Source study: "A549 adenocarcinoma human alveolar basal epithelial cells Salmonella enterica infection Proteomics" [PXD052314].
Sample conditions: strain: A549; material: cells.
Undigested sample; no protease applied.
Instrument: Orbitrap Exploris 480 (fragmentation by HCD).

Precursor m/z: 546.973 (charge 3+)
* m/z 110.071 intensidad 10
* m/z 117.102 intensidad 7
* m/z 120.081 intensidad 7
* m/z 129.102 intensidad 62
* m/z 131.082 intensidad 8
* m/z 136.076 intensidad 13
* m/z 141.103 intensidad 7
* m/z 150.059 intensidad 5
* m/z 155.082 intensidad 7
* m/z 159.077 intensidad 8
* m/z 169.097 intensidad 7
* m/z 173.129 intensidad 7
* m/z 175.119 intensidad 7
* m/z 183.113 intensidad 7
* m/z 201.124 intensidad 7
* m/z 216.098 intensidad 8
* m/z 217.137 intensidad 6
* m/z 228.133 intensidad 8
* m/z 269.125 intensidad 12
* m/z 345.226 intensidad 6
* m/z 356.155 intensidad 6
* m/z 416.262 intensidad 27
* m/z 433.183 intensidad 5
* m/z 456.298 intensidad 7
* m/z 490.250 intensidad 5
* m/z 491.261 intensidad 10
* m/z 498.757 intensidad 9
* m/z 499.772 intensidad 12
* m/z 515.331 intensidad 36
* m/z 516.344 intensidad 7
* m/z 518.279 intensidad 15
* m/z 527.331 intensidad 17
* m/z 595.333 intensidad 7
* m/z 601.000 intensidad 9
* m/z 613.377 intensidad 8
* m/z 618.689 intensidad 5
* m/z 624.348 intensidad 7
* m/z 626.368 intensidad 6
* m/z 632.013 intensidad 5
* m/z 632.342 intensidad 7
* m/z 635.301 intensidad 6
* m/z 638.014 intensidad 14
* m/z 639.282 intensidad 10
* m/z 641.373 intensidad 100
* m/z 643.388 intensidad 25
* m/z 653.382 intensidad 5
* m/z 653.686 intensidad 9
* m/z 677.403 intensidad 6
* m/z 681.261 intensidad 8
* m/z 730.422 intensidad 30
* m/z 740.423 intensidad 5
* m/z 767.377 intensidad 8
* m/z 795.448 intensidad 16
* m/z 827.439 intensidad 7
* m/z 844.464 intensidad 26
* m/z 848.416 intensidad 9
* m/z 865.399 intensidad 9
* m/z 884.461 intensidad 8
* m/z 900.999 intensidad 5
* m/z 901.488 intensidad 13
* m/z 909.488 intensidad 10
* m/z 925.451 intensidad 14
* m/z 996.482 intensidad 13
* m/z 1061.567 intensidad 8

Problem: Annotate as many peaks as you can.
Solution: y3 345.226; y4 416.262; y5 515.331; y6 643.388; y7 730.422; y8 844.464; y9 901.488; y10^2 499.772; b4 456.298; b5 527.331; b6 641.373; b8 795.448; b9 909.488; y6-NH3 626.368; y8-NH3 827.439; y9-NH3 884.461; y10-NH3^2 491.261; b6-NH3 624.348; b10-NH3^2 490.250; a6 613.377; int. PG 155.082; int. SQ 216.098; int. QV 228.133; int. NPG 269.125; int. PGNS 356.155

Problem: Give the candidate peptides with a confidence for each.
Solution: SRVLANPGNSQVARVA
Certainty: very strong
Other possibilities: none found

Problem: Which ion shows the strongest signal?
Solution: m/z 641.373 is labelled b6, which refers to the first 6 residues (SRVLAN), charge 1+.

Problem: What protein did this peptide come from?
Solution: Importin subunit beta-1 (KPNB1, Q14974, Homo sapiens), residues 41 to 56.

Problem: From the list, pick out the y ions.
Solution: y3, y4, y5, y6, y7, y8, y9 and y10.

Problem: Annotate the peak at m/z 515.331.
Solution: The ion y5 accounts for m/z 515.331: the last 5 residues (VARVA), charge 1+.